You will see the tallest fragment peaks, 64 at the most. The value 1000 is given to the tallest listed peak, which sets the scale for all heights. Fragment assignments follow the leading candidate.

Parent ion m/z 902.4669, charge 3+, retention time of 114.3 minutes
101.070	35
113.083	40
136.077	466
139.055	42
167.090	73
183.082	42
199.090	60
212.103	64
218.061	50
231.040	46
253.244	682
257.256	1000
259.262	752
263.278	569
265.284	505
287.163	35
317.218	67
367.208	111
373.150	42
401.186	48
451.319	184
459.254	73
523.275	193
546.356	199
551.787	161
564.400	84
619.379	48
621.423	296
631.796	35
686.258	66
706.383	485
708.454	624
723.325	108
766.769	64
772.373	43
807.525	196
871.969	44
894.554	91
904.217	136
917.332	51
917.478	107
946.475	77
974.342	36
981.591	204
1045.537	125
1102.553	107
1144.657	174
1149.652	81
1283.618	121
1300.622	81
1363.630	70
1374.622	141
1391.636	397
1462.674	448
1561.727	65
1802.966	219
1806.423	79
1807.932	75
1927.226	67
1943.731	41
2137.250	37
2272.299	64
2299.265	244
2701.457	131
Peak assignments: y1 at 451.319 | y2 at 564.400 | y3 at 621.423 | y4 at 708.454 | y5 at 807.525 | y6 at 894.554 | y7 at 981.591 | y8 at 1144.657 | b2 at 546.356 | b3 at 706.383 | b5 at 917.478 | b6 at 1045.537 | b7 at 1102.553 | b9 at 1391.636 | b10 at 1462.674 | b11 at 1561.727 | b9-17 at 1374.622 | a9 at 1363.630 | int. PNQGC[Carbamidomethyl]E at 686.258 | Q immonium at 101.070 | Y immonium at 136.077
Sequence: [TMTpro]-IQC[Carbamidomethyl]PNQGC[Carbamidomethyl]EAVYSSVSGLK[TMTpro] (near certain)
Modified residues: a TMTpro tag on the N-terminus, carbamidomethylation on C3, carbamidomethylation on C8 and a TMTpro tag on K19 | Molecular formula: C103[13C]14H191N27[15N]4O37S2 | Calculated mass: 2704.3810 Da | Precursor mass error: -0.8 ppm

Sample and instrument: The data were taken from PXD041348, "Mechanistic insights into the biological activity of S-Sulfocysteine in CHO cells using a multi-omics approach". Sample organism: Cricetulus griseus. Sample conditions: run type: fraction series; strain: CHO-K1 GS; material: cells; extract: tryptic peptides, high pH reversed-phase fraction; fraction: fraction 3. Protease: trypsin. Instrument for these spectra: timsTOF Pro.